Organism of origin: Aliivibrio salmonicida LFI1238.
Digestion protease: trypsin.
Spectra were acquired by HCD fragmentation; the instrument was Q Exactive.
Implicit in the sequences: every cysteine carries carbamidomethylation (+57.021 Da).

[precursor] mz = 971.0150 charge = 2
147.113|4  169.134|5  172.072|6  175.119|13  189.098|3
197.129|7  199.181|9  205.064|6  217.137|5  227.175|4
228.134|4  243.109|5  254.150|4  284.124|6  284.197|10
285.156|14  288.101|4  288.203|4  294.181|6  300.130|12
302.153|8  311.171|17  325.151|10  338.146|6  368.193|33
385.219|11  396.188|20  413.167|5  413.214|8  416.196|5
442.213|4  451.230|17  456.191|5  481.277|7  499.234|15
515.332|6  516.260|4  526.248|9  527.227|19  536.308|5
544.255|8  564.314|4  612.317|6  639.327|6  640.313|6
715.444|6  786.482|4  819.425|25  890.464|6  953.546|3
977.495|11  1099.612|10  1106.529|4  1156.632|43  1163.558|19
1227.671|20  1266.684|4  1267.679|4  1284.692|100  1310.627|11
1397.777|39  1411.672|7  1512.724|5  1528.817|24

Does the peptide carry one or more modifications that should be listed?
No modification to report.

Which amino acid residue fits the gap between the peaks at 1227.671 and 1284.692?
The distance between the peaks is 57.021, which fits the residue mass of glycine (G), 57.021.

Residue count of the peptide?
The peptide is 20 residues long.

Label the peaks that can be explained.
1284.692: y13
1156.632: y11
1397.777: y14
1528.817: y15
1227.671: y12
396.188: b5-NH3
527.227: b6-NH3
285.156: NGL internal
175.119: y1
300.130: b4
385.219: a5
1099.612: y10
199.181: LI-CO internal
526.248: b6-H2O
413.214: b5
544.255: b6
302.153: GLM internal
515.332: y4
715.444: y6
640.313: b7-NH3
284.124: GEP internal
639.327: b7-H2O
172.072: NG internal
243.109: b3
416.196: NGLM internal
516.260: a6
1267.679: y13-H2O isotope
1266.684: y13-H2O
227.175: LI internal
288.203: y2
228.134: IN internal
786.482: y7
953.546: y9-NH3

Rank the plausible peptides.
GANGLMIGAGEPSASINLIR
How sure: confident

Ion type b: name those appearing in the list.
b3, b4, b5 and b6.

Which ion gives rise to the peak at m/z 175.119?
m/z 175.119 is due to y1, that is, the last residue (R), charge 1+.